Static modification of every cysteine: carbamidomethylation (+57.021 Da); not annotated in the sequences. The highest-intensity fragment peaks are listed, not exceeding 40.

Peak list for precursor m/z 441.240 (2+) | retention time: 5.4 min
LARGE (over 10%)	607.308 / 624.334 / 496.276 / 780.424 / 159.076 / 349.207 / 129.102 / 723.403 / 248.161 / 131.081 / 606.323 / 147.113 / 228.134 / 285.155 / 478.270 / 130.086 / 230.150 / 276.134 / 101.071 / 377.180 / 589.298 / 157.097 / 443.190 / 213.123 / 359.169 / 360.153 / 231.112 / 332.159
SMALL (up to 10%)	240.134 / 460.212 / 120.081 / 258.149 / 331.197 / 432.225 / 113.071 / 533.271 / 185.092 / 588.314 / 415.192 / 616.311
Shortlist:
1. TGVQFTTK 99%
Modified residues: none
Formula: C39H64N10O13
Matched intensity: 90%
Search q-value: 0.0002
Explained peaks: y5-NH3 = 607.308; y5 = 624.334; y4 = 496.276; y7 = 780.424; b2 = 159.076; y3 = 349.207; y1-H2O = 129.102; y6 = 723.403; y2 = 248.161; a2 = 131.081; y5-H2O = 606.323; y1 = 147.113; VQ internal = 228.134; GVQ internal = 285.155; y4-H2O = 478.270; y1-NH3 = 130.086; a3 = 230.150; QF internal = 276.134; imm. Q = 101.071; QFT internal = 377.180; GV internal = 157.097; QFT-H2O internal = 359.169; b3-H2O = 240.134; imm. F = 120.081; y3-H2O = 331.197; GVQF internal = 432.225; b5 = 533.271; b6-H2O = 616.311

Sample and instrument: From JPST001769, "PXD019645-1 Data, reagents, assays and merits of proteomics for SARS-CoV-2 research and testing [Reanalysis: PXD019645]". For digestion, trypsin was used. MS instrument: Orbitrap Fusion Lumos.